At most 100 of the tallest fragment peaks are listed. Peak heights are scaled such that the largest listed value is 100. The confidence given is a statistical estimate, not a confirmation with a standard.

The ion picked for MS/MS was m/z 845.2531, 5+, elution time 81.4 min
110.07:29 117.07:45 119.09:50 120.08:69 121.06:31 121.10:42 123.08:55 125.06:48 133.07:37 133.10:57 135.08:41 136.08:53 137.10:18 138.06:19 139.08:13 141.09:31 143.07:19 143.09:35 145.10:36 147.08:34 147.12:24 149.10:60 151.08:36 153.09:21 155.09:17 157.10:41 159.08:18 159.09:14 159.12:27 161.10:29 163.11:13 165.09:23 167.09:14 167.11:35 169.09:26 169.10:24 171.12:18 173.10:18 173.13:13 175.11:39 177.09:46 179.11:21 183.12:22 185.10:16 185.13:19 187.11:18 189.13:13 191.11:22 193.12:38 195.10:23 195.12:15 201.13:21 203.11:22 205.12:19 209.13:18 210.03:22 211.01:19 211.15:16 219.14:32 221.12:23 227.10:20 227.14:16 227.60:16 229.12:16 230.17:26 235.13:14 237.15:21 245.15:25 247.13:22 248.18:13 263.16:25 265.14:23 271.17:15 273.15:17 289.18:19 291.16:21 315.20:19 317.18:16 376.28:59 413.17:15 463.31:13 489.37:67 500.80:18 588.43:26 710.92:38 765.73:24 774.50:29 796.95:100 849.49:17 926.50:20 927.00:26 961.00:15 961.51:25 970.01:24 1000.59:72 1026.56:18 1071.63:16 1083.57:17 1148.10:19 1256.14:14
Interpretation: (+229.16)-MFIIDK(+229.16)VDGDVC(+57.02)SLNEFSITGSTYAPEGEVLK(+229.16)
Confidence in the match: very likely, 90%
Formula: C180[13C]12H304N39[15N]3O59S2
Calculated monoisotopic mass: 4221.1834 Da
Mass error: +10.8 ppm
Explained intensity: 28%
Cleavages seen: 14 of 31
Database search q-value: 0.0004
Protein: Sarcoplasmic/endoplasmic reticulum calcium ATPase 1 (Atp2a1, Q8R429)
Organism: Mus musculus
Observed mass: 4221.229 Da
Order not fixed by the main ion series: M1-D5, K6-D8, G9-D10, V11-C12, F17-Y24, P26-E27, G28-E29
Peak assignments: 376.28 (y1), 489.37 (y2), 588.43 (y3), 774.50 (y5), 1000.59 (y7), 500.80 (y7(2+)), 1071.63 (y8), 849.49 (b5), 710.92 (b8(2+)), 796.95 (b10(2+)), 926.50 (b12(2+)), 970.01 (b13(2+)), 1026.56 (b14(2+)), 1083.57 (b15(2+)), 1148.10 (b16(2+)), 961.00 (b13-H2O(2+)), 961.51 (b13-NH3(2+)), 1256.14 (b18-H2O(2+)), 413.17 (int PEGE), 120.08 (immonium F), 136.08 (immonium Y), 927.00 (b12(2+) 13C)

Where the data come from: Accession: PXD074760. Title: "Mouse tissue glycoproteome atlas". Species of origin: Mus musculus. Experimental condition: strain: C57BL/6N; material: small intestine; extract: glycopeptide enriched (ZIC-HILIC); sex: 5 male and 5 female mice plus pooled reference in one TMT set. Enzyme used for proteolysis: trypsin. MS2 spectra: HCD, acquired on Orbitrap Exploris 240.